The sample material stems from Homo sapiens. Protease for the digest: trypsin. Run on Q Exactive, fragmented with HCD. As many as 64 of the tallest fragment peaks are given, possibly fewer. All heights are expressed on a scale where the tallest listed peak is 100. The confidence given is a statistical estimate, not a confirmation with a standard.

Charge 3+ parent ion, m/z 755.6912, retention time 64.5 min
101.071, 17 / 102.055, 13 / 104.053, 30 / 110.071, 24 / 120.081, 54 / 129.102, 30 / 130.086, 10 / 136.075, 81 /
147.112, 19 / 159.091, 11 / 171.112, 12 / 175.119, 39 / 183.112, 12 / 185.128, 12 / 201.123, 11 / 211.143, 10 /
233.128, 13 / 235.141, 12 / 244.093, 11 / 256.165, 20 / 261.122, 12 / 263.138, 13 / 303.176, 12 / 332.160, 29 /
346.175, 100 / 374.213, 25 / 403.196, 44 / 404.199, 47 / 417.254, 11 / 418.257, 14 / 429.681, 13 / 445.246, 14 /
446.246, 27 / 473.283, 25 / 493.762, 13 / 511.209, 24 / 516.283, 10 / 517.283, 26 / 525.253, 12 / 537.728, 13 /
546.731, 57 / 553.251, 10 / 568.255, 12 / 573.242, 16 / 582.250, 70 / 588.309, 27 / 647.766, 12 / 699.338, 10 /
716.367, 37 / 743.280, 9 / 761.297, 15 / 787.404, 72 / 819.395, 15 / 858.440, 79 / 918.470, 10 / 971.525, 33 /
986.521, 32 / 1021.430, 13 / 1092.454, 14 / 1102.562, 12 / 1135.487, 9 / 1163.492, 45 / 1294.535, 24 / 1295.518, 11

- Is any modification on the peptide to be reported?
  The answer is no.

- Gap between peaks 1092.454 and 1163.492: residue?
  For a gap of 71.038, the match is alanine (A), with residue mass 71.037.

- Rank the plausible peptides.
  ADRDESSPYAAMLAAQDVAQR - almost certain

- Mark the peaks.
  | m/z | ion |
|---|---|
| 101.071 | immonium Q |
| 102.055 | immonium E |
| 104.053 | immonium M |
| 136.075 | immonium Y |
| 171.112 | int. VA |
| 175.119 | y1 |
| 185.128 | int. LA |
| 233.128 | int. PY-CO |
| 244.093 | int. QD |
| 256.165 | int. LAA |
| 261.122 | int. PY |
| 303.176 | y2 |
| 332.160 | int. PYA |
| 374.213 | y3 |
| 403.196 | int. PYAA |
| 429.681 | b8²⁺ |
| 473.283 | y4 |
| 511.209 | b9²⁺ |
| 537.728 | b10-H2O²⁺ |
| 546.731 | b10²⁺ |
| 573.242 | b11-H2O²⁺ |
| 582.250 | b11²⁺ |
| 588.309 | y5 |
| 647.766 | b12²⁺ |
| 699.338 | y6-NH3 |
| 716.367 | y6 |
| 761.297 | b7 |
| 787.404 | y7 |
| 858.440 | y8 |
| 971.525 | y9 |
| 1092.454 | b10 |
| 1102.562 | y10 |
| 1163.492 | b11 |
| 1294.535 | b12 |

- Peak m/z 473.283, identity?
  m/z 473.283 is y4: the last 4 residues (VAQR), charge 1+.

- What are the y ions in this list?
  y1, y2, y3, y4, y5, y6, y7, y8, y9 and y10.

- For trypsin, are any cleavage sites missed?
  After R3; 1 in total.